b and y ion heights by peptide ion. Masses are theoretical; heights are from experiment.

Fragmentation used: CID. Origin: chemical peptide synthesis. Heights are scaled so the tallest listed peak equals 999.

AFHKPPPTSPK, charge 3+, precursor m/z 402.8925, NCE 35
723.404	488 = y7
626.351	67 = y6
581.319	44 = b5
568.317	67 = y10^2
530.782	133 = b10^2
529.298	300 = y5
494.782	999 = y9^2
484.267	89 = b4
482.256	55 = b9^2
432.245	67 = y4
426.253	189 = y8^2
388.216	78 = b7^2
362.205	266 = y7^2
356.172	144 = b3
339.690	189 = b6^2
313.679	67 = y6^2
291.163	55 = b5^2
265.153	33 = y5^2
244.166	33 = y2
219.113	178 = b2
147.113	22 = y1

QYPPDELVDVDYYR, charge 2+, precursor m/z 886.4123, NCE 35
1480.695	90 = y12
1383.643	20 = y11
1171.563	30 = y9
1042.520	30 = y8
929.436	40 = y7
830.368	90 = y6
740.851	999 = y12^2
715.341	30 = y5
616.273	50 = y4
501.246	30 = y3

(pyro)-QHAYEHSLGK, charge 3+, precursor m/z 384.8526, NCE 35
836.332	20 = b7
749.300	10 = b6
670.352	90 = y6
612.241	120 = b5
541.309	110 = y5
521.259	20 = y9^2
503.723	310 = b9^2
483.199	80 = b4
475.212	70 = b8^2
452.730	999 = y8^2
418.670	150 = b7^2
417.211	569 = y7^2
404.250	380 = y4
375.154	470 = b6^2
335.680	60 = y6^2
320.135	390 = b3
317.218	110 = y3
271.158	140 = y5^2
249.098	619 = b2
204.134	110 = y2
147.113	60 = y1

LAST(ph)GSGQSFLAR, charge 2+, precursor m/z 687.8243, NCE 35
1200.530	50 = b12
1190.520	70 = y11
1129.493	50 = b11
1103.488	40 = y10
1016.408	20 = b10
922.474	509 = y9
869.340	60 = b9
865.453	220 = y8
782.308	60 = b8
778.421	500 = y7
721.399	90 = y6
654.249	30 = b7
631.282	400 = y12^2
597.228	90 = b6
595.764	270 = y11^2
593.341	999 = y5
552.248	10 = y10^2
510.196	10 = b5
506.309	240 = y4
461.741	20 = y9^2
453.174	100 = b4
433.230	10 = y8^2
361.203	90 = y6^2
359.240	190 = y3
272.160	50 = b3
246.156	110 = y2

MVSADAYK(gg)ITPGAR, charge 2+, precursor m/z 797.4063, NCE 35
1419.694	50 = b13
1363.696	90 = y12
1348.657	10 = b12
1276.664	40 = y11
1205.627	160 = y10
1194.582	649 = b10
1093.535	490 = b9
1090.600	200 = y9
1019.563	340 = y8
980.451	200 = b8
856.500	380 = y7
738.313	120 = b7
731.886	60 = y13^2
710.350	30 = b13^2
682.352	440 = y12^2
638.836	110 = y11^2
614.362	440 = y6
603.317	40 = y10^2
575.249	60 = b6
547.271	10 = b9^2
545.804	40 = y9^2
510.285	30 = y8^2
504.212	60 = b5
501.278	889 = y5
490.729	10 = b8^2
428.754	10 = y7^2
400.230	999 = y4
318.148	20 = b3
303.178	20 = y3
246.156	10 = y2

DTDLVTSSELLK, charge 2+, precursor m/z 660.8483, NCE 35
1174.584	200 = b11
1104.615	80 = y10
1061.500	110 = b10
989.588	60 = y9
948.416	50 = b9
876.504	490 = y8
819.373	120 = b8
777.435	999 = y7
732.341	60 = b7
676.388	280 = y6
645.309	230 = b6
603.335	80 = y11^2
589.356	160 = y5
552.811	80 = y10^2
544.261	679 = b5
502.324	130 = y4
495.298	10 = y9^2
445.193	310 = b4
438.755	240 = y8^2
389.221	30 = y7^2
373.281	30 = y3
332.109	140 = b3
260.197	40 = y2
217.082	40 = b2

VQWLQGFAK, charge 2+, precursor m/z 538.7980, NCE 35
930.483	30 = b8
859.446	40 = b7
849.462	999 = y7
663.382	130 = y6
655.356	30 = b5
550.298	70 = y5
527.298	40 = b4
489.264	70 = y8^2
425.235	20 = y7^2
422.240	80 = y4
414.214	80 = b3
365.218	10 = y3
228.134	250 = b2
218.150	20 = y2

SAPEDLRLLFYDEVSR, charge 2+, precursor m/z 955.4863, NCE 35
1735.854	40 = b15
1648.822	10 = b14
1549.753	60 = b13
1420.711	340 = b12
1410.774	40 = y11
1305.684	30 = b11
1142.620	70 = b10
1141.589	110 = y9
1028.505	80 = y8
995.552	50 = b9
915.421	120 = y7
911.970	20 = y15^2
882.468	30 = b8
876.452	80 = y14^2
868.430	40 = b15^2
824.914	60 = b14^2
769.384	40 = b7
768.352	50 = y6
763.404	120 = y12^2
710.859	20 = b12^2
705.891	999 = y11^2
649.349	10 = y10^2
605.289	20 = y5
490.262	220 = y4
361.219	40 = y3

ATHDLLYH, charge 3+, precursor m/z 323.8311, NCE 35
545.308	120 = y4
538.262	100 = b5
449.725	999 = y7^2
432.224	470 = y3
425.178	200 = b4
399.201	240 = y6^2
319.140	250 = y2
310.151	50 = b3
273.158	70 = y4^2
269.635	100 = b5^2
216.616	90 = y3^2
213.093	280 = b4^2
173.092	80 = b2
156.077	120 = y1